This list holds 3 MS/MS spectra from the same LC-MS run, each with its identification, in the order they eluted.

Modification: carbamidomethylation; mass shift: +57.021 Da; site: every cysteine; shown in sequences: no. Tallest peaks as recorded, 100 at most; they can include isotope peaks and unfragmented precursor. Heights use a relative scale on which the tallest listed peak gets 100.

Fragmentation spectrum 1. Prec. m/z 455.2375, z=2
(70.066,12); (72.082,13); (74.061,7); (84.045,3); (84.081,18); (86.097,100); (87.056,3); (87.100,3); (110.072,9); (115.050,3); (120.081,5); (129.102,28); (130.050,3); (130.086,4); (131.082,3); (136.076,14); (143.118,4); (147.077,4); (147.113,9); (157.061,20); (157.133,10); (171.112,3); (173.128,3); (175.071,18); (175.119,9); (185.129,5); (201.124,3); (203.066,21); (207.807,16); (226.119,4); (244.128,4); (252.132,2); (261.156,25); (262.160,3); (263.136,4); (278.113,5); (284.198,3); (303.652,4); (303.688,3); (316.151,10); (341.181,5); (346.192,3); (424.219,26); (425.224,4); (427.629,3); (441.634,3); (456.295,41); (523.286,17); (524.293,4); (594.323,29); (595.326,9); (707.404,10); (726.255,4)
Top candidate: SDLAVYNK
Estimated confidence: almost certain, 99%
Other possibilities: none
Modified residues: none
Calculated monoisotopic mass: 908.4603 Da
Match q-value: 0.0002
Matched peaks:
72.08 imm V
84.08 imm K-NH3
86.10 imm L/I
87.06 imm N
87.10 imm L/I M+1
129.10 y1-H2O
130.09 y1-NH3
136.08 imm Y
143.12 int AV-CO
147.11 y1
157.13 int LA-CO
171.11 int AV
175.07 a2
185.13 int LA
203.07 b2
244.13 y2-NH3
261.16 y2
262.16 y2 M+1
278.11 int YN
284.20 int LAV
316.15 b3
424.22 y3
425.22 y3 M+1
523.29 y4
524.29 y4 M+1
594.32 y5
595.33 y5 M+1
707.40 y6

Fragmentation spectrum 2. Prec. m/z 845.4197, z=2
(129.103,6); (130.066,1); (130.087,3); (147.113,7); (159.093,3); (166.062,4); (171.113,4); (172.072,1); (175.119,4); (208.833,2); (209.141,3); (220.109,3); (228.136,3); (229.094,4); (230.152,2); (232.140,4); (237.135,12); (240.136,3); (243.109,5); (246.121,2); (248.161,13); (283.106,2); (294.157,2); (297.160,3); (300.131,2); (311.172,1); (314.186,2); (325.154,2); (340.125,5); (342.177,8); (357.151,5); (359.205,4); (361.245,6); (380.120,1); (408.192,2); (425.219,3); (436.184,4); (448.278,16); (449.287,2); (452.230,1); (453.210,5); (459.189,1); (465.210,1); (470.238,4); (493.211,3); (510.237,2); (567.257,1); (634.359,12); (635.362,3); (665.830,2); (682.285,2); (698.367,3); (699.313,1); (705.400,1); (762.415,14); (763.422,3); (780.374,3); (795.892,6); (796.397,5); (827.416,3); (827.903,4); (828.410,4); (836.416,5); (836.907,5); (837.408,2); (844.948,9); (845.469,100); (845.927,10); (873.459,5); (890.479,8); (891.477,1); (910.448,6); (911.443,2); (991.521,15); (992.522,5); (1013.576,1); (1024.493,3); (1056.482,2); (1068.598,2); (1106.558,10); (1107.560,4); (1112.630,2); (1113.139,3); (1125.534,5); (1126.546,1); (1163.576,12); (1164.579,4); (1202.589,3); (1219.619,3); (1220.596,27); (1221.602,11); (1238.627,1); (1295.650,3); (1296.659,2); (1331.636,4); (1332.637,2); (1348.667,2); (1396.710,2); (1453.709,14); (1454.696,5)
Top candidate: VHGTGLTNPDFAAYAR
Estimated confidence: almost certain, 99%
Other possibilities: none
Modified residues: none
Calculated monoisotopic mass: 1688.8271 Da
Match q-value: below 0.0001
Matched peaks:
175.12 y1
209.14 a2
237.14 b2
294.16 b3
452.23 b5
698.37 y6
795.89 y15^2+
796.40 y15^2+ M+1
836.42 parent-H2O^2+
836.91 parent-NH3^2+
837.41 parent-NH3^2+ M+1
910.45 y8
911.44 y8 M+1
1024.49 y9
1125.53 y10
1126.55 y10 M+1
1220.60 y11-H2O
1221.60 y11-H2O M+1
1238.63 y11
1295.65 y12
1296.66 y12 M+1
1396.71 y13
1453.71 y14
Another precursor seems to contribute: IGGNQGGNTQGAWSLTK, charge 2, m/z 844.92; its peaks: y1 147.11, b2 171.11, b3 228.14, y2 248.16, b4 342.18, y3 361.25, y4 448.28, b5 470.24, y5 634.36, y6 705.40, y7 762.42, y8 890.48, y9 991.52, y12 1219.62

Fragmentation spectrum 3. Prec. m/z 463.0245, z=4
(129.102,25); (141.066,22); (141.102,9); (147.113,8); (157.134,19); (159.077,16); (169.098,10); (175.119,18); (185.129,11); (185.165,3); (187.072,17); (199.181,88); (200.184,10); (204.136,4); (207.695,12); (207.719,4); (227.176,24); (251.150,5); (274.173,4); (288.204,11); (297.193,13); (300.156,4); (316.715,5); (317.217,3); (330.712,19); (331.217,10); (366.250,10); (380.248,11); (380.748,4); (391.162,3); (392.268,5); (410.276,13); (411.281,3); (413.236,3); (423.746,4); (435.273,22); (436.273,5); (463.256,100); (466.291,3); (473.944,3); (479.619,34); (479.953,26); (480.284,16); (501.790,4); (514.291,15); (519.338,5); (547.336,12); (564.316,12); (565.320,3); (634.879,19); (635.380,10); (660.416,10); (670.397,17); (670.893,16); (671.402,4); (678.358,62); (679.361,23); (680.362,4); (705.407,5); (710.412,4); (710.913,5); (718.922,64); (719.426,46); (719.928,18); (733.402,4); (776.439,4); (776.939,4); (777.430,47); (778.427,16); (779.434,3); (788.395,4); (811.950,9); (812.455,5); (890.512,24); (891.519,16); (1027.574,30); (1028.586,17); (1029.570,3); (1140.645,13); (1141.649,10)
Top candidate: LIADPAKLHLVNEFLR
Estimated confidence: almost certain, 99%
Other possibilities: none
Modified residues: none
Calculated monoisotopic mass: 1848.0622 Da
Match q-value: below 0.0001
Matched peaks:
141.10 int PA-CO
157.13 int IA-CO
159.08 int AD-CO
169.10 int PA
175.12 y1
185.13 int IA
187.07 int AD
199.18 a2
200.18 a2 M+1
227.18 b2
251.15 int LH
288.20 y2
297.19 int PAK
300.16 int IAD
391.16 int NEF
410.28 int PAKL
411.28 int PAKL M+1
413.24 b4
435.27 y3
436.27 y3 M+1
479.62 y12^3+
479.95 y12^3+ M+1
480.28 y12^3+ M+2
514.29 y8^2+
547.34 int PAKLH
564.32 y4
565.32 y4 M+1
634.88 y10^2+
635.38 y10^2+ M+1
670.40 y11^2+
670.89 y11^2+ M+1
678.36 y5
679.36 y5 M+1
680.36 y5 M+2
710.41 y12-NH3^2+
710.91 y12-NH3^2+ M+1
718.92 y12^2+
719.43 y12^2+ M+1
719.93 y12^2+ M+2
776.44 y13^2+
776.94 y13^2+ M+1
777.43 y6
778.43 y6 M+1
779.43 y6 M+2
811.95 y14^2+
812.46 y14^2+ M+1
890.51 y7
891.52 y7 M+1
1027.57 y8
1028.59 y8 M+1
1140.65 y9
1141.65 y9 M+1

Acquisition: Source species: Burkholderia sp. H5.7(2011). Sample conditions: strain: SRS-46; genome: SAMN08567954; material: cells; treatment: untreated (no uranium); dose: 0 µM uranium; time: 1 day; medium: 4 M medium with 0.04% yeast extract. Cleavage enzyme: trypsin. The instrument was Q Exactive.